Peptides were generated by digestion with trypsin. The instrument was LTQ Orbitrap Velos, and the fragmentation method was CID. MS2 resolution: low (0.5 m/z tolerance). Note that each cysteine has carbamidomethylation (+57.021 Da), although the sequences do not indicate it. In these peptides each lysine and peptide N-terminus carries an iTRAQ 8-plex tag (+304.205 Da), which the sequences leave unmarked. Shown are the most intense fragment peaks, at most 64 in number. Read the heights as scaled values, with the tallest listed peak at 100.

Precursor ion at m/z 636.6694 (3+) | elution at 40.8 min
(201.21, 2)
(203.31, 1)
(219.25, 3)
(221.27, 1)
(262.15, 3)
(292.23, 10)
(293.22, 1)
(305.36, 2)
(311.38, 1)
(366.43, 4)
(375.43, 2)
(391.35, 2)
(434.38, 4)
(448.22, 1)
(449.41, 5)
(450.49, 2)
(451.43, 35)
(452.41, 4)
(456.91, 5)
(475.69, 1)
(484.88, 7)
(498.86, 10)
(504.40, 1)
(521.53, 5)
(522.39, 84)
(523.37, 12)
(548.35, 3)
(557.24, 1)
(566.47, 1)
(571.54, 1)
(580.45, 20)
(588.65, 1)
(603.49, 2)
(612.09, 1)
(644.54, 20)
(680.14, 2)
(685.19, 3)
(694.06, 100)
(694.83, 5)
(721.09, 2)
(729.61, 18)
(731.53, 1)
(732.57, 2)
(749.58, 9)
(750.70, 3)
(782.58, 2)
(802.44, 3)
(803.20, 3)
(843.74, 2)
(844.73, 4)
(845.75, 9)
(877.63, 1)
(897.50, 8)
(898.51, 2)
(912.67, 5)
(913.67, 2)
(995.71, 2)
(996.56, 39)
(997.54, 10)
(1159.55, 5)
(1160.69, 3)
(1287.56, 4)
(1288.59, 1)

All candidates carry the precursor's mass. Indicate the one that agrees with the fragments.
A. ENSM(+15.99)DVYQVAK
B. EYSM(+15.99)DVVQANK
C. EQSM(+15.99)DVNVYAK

Answer: A
The b and y ion matches total 15 for A, 2 for B and 10 for C.

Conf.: 99%
Peak identities: y_4(2+) = 375.43 | b_5(2+) = 449.41 | y_1 = 451.43 | y_1 isotope = 452.41 | y_5(2+) = 456.91 | b_6(2+) = 498.86 | y_2 = 522.39 | y_2 isotope = 523.37 | b_2 = 548.35 | b_7(2+) = 580.45 | y_3-18 = 603.49 | b_8(2+) = 644.54 | b_9(2+) = 694.06 | b_10(2+) = 729.61 | y_4-17 = 732.57 | y_4 = 749.58 | y_4 isotope = 750.70 | b_5 = 897.50 | b_5 isotope = 898.51 | y_5 = 912.67 | y_5 isotope = 913.67 | b_6 = 996.56 | b_6 isotope = 997.54 | b_7 = 1159.55 | b_7 isotope = 1160.69 | b_8 = 1287.56 | b_8 isotope = 1288.59